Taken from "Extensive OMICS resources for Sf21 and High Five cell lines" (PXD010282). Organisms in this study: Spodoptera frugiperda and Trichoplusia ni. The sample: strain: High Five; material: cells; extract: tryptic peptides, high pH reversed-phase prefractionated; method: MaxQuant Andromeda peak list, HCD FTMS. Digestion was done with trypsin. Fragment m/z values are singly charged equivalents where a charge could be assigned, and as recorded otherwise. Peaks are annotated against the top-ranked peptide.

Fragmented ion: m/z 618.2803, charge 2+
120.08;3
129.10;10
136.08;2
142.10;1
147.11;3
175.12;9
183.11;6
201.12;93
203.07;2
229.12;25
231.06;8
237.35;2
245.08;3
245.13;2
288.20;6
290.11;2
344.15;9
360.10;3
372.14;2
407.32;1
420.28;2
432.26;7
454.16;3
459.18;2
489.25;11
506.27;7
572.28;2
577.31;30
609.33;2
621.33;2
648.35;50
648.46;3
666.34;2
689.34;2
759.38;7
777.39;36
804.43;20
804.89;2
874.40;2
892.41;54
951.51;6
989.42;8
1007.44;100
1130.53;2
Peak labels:
175.12 y1
201.12 a2
203.07 internal DD-CO
229.12 b2
231.06 internal DD
245.08 internal DE
288.20 y2
290.11 internal AW(diox)
344.15 b3
360.10 internal DDE
459.18 b4
489.25 y3-NH3
506.27 y3
577.31 y4
648.35 y5
759.38 y6-H2O
777.39 y6
874.40 y7-H2O
892.41 y7
989.42 y8-H2O
1007.44 y8
Peptide matches:
1. DLDDEAAW(diox)IR	0.90
PTMs: dioxidation on W8 | Chemical formula: C52H78N14O21 | Calculated monoisotopic mass: 1234.5466 Da | Error: -0.4 ppm | Order not fixed by the main ion series: D1-L2